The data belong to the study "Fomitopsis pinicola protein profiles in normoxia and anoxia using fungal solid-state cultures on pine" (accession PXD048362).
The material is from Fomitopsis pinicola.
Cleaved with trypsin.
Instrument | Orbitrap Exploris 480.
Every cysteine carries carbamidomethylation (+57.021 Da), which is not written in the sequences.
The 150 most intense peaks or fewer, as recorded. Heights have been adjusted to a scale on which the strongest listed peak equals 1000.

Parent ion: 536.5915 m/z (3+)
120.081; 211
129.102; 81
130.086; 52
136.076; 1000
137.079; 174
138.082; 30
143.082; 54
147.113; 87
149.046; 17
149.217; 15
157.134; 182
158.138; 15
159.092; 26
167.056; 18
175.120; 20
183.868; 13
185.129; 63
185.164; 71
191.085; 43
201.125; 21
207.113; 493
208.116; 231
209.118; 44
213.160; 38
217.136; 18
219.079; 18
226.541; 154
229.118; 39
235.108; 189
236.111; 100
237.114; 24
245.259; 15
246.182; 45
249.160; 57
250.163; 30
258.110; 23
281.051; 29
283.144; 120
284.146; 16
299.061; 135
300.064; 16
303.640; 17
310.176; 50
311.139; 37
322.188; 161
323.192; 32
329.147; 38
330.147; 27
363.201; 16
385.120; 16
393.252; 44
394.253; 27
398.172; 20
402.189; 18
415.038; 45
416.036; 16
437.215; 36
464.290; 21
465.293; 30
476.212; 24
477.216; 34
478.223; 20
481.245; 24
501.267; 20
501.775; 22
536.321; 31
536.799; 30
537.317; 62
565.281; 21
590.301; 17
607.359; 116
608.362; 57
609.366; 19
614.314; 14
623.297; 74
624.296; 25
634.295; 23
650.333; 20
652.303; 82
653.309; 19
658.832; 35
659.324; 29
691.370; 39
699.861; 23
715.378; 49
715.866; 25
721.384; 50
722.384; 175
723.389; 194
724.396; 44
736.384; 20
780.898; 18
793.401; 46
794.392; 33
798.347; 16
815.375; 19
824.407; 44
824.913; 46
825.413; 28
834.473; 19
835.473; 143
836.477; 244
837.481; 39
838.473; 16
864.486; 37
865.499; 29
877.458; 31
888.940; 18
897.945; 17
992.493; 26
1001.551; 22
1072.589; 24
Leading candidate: HTLENGYAVWDFR (prob. 99%)
Modified residues: none | Precursor mass error: -0.1 ppm | Backbone bonds with an ion: 7 of 12 | Precursor neutral mass: 1606.753 Da | Residues whose order the peaks leave open: H1-E4, N5-G6, A8-V9
Identified fragments: 136.076 immonium Y, 120.081 immonium F, 137.079 immonium Y iso1, 322.188 y_2, 652.303 b_6, 623.297 y_4, 793.401 y_6, 437.215 y_3, 323.192 y_2 iso1, 138.082 immonium Y iso2, 159.092 immonium W, 624.296 y_4 iso1, 481.245 b_4, 634.295 b_6-18, 175.120 y_1, 653.309 b_6 iso1, 815.375 b_7, 303.640 y_4-17^2, 798.347 b_7-17